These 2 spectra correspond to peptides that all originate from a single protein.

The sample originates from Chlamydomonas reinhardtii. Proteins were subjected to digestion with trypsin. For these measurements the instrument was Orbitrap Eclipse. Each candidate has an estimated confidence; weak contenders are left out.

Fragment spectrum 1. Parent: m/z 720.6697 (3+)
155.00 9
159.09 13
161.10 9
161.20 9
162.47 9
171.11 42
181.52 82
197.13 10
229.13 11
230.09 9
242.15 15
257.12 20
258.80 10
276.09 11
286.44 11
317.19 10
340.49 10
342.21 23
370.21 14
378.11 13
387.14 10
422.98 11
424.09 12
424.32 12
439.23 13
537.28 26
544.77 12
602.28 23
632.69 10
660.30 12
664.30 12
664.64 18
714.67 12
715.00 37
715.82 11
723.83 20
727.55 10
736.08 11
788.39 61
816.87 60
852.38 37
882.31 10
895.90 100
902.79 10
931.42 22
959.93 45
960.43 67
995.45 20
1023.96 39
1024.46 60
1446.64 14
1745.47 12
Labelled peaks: {"y17^2+": 895.90, "y10": 960.43, "y8": 788.39, "y15^2+": 816.87, "y21^2+ iso1": 1024.46, "y19^2+": 959.93, "b2": 171.11, "y21^2+": 1023.96, "y16^2+": 852.38, "y12^2+": 602.28, "a5": 342.21, "y18^2+": 931.42, "y14^2+": 723.83, "y20^2+": 995.45, "int(GAGA)": 257.12, "b3": 242.15, "y14": 1446.64, "b5": 370.21, "immonium W": 159.09, "b6-H2O": 439.23, "parent-H2O^3+": 714.67, "y11^2+": 544.77, "y2-NH3": 229.13, "y3": 317.19}
Putative peptide: LGAGASAWQDDKGDGPSTEAAR
Match probability: 99%

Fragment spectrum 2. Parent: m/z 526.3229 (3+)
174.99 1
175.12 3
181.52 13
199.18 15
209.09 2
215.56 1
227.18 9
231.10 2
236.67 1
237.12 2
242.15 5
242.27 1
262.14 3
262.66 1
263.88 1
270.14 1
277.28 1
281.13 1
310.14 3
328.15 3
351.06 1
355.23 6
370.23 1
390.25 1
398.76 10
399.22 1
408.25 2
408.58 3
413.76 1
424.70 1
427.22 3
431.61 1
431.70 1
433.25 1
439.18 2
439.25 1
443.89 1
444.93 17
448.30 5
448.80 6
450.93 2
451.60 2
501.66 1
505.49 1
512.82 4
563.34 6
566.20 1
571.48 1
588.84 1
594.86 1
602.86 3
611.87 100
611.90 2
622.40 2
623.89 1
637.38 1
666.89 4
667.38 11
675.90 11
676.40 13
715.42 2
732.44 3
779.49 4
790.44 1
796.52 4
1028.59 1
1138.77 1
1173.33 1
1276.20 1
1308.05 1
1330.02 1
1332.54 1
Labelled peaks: {"y11^2+": 611.87, "a2": 199.18, "y12^2+ iso1": 676.40, "y12-NH3^2+": 667.38, "y12^2+": 675.90, "y7^2+": 398.76, "b2": 227.18, "y10^2+": 563.34, "b3": 355.23, "y8^2+ iso1": 448.80, "y8^2+": 448.30, "int(LQ)": 242.15, "y7": 796.52, "y12-H2O^2+": 666.89, "y9^2+": 512.82, "y7-NH3": 779.49, "y11-H2O^2+": 602.86, "y1": 175.12, "int(PTE-H2O)": 310.14, "y11^3+ iso1": 408.58, "y13^2+": 732.44, "int(PTE)": 328.15, "int(PTEV)": 427.22, "y11^3+": 408.25, "int(TE)": 231.10, "y12^3+": 450.93, "int(PLAALR)": 622.40, "int(EVPL)": 439.25, "y7-NH3^2+": 390.25}
Putative peptide: LLQPTEVPLAALRR
Match probability: 99%

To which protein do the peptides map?
Nephrocystin 3-like N-terminal domain-containing protein (CHLRE_03g159350v5, A0A2K3DW96).